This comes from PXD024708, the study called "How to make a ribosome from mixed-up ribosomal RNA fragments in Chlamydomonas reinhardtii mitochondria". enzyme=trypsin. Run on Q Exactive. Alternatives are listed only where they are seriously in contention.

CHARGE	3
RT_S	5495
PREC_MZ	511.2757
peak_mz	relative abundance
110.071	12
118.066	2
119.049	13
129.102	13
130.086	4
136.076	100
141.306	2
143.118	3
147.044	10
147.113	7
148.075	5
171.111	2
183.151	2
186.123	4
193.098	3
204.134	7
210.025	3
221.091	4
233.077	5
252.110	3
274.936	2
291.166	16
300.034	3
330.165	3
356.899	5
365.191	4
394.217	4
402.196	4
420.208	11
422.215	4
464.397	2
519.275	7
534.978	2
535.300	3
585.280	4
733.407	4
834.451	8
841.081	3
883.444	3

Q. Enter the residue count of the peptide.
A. 14 residues in total.

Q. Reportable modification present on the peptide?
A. No reportable modification.

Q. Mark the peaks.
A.
immonium H: 110.071
y1-18: 129.102
y1-17: 130.086
immonium Y: 136.076
int GL-28: 143.118
y1: 147.113
int GL: 171.111
y2-18: 186.123
a2: 193.098
y2: 204.134
b2: 221.091
int NH: 252.110
y3: 291.166
int LNH: 365.191
y4-18: 402.196
y4: 420.208
int GLNH: 422.215
y5: 519.275
b5: 585.280
y7: 733.407
y8: 834.451

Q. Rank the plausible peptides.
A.
1. YGLNHITTLVESGK (0.99)

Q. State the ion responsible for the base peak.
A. For m/z 136.076, the assignment is immonium Y: the immonium ion of tyrosine.

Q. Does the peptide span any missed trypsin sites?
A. Zero.